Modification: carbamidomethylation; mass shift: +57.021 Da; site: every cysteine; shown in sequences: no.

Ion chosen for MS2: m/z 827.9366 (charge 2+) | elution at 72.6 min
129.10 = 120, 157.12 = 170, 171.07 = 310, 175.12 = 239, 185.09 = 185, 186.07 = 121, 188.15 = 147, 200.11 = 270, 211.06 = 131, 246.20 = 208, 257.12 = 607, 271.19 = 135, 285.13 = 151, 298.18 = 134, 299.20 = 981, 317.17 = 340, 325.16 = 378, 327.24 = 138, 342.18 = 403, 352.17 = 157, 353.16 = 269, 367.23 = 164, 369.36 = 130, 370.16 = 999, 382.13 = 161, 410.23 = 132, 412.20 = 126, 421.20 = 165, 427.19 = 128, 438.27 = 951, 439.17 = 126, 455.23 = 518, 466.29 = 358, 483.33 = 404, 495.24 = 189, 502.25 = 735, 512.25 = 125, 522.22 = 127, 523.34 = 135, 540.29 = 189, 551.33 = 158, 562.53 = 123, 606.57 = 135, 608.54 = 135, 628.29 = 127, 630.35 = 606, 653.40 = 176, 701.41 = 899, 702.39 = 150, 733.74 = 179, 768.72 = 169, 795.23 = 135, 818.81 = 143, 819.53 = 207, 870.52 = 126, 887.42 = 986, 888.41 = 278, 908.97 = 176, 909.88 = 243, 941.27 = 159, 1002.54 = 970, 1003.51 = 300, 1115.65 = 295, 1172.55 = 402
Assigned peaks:
m/z 175.12: y1
m/z 246.20: y2
m/z 317.17: y3
m/z 502.25: y5
m/z 630.35: y6
m/z 701.41: y7
m/z 887.42: y8
m/z 1002.54: y9
m/z 1115.65: y10
m/z 1172.55: y11
m/z 171.07: b2
m/z 299.20: b3
m/z 370.16: b4
m/z 483.33: b5
m/z 540.29: b6
m/z 653.40: b7
m/z 157.12: y1-H2O
m/z 427.19: y4-H2O
m/z 352.17: b4-H2O
m/z 353.16: b4-NH3
m/z 466.29: b5-NH3
m/z 522.22: b6-H2O
m/z 523.34: b6-NH3
m/z 271.19: a3
m/z 342.18: a4
m/z 512.25: a6
m/z 818.81: precursor-H2O++
m/z 702.39: y7 13C
m/z 888.41: y8 13C
m/z 1003.51: y9 13C
Top candidate: LGQALGLDWAQGQAAR
Match confidence: very high
Also possible: n/a
Backbone bonds with an ion: 13 of 15
Measured neutral mass: 1653.859 Da

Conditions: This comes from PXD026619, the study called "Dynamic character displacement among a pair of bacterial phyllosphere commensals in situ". Organisms in this study: Rhizobium sp. Leaf68 and Sphingomonas sp. Leaf257. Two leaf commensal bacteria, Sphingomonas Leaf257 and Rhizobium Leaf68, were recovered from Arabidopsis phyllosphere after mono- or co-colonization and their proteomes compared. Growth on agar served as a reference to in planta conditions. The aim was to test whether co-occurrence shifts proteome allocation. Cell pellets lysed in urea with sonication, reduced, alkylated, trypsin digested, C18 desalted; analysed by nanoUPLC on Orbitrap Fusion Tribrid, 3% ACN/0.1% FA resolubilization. Proteins were proteolysed with trypsin. Instrument and fragmentation method: Orbitrap Fusion, HCD. Fragment m/z values are accurate only to about 0.5.